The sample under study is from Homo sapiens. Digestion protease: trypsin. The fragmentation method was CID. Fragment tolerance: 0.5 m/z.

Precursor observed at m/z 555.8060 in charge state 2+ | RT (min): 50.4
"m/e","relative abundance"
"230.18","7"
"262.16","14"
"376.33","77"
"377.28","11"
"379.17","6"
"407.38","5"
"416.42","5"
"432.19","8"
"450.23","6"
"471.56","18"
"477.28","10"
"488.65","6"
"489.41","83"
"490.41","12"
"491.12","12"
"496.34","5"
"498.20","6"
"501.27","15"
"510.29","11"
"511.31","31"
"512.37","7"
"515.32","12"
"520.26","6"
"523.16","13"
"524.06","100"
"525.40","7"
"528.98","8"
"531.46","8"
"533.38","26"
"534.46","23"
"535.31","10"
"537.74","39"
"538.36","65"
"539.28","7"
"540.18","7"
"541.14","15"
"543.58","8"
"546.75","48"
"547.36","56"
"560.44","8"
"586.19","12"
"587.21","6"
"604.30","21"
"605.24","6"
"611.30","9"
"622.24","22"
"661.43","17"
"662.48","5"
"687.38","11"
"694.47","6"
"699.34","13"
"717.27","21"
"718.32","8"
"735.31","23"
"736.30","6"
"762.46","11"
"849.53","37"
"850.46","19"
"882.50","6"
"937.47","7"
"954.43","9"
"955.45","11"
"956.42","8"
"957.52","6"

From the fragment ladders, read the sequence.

Taking the precursor at m/z 555.8060 with its charge of 2+, we get a neutral mass of 1109.597 Da.

Start at 19.018 (water plus a proton) and follow the y series from the C-terminus:
y1 376.33: +357.31 = K(+229.16)
y2 489.41: +113.08 = L/I
y3 560.44: +71.03 = A
y4 661.43: +100.99 = T
y5 762.46: +101.03 = T
y6 849.53: +87.07 = S
Going from the last y ion to the whole peptide (MH+): 261.07 = tentatively C(+57.02) + T, or F + N, or M(+15.99) + N, order unknown

Start at 1.007 (a proton) and follow the b series from the N-terminus:
b2 262.16: +261.15 = tentatively C(+57.02) + T, or F + N, or M(+15.99) + N, order unknown
b4 450.23: +188.07 = tentatively G + M, or S + T, order unknown
b6 622.24: +172.01 = tentatively A + T, or D + G, order unknown
b7 735.31: +113.07 = L/I
(MH+ - H2O) less the final b ion: 357.28 = K(+229.16)

Result: <gap 261.15>STTALK(+229.16), incomplete where a mass is shown. L = Leu or Ile.

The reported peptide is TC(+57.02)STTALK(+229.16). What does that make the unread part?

The gap of 261.15 is TC(+57.02), calculated 261.078.
Peptide mass: 1109.595 Da (calculated).

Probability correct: 0.99
Peak labels:
mz,ion
262.16,b2
376.33,y1
377.28,y1 M+1
432.19,b4-H2O
450.23,b4
489.41,y2
490.41,y2 M+1
546.75,p-H2O(2+)
560.44,y3
604.30,b6-H2O
622.24,b6
661.43,y4
662.48,y4 M+1
717.27,b7-H2O
718.32,b7-H2O M+1
735.31,b7
736.30,b7 M+1
762.46,y5
849.53,y6
850.46,y6 M+1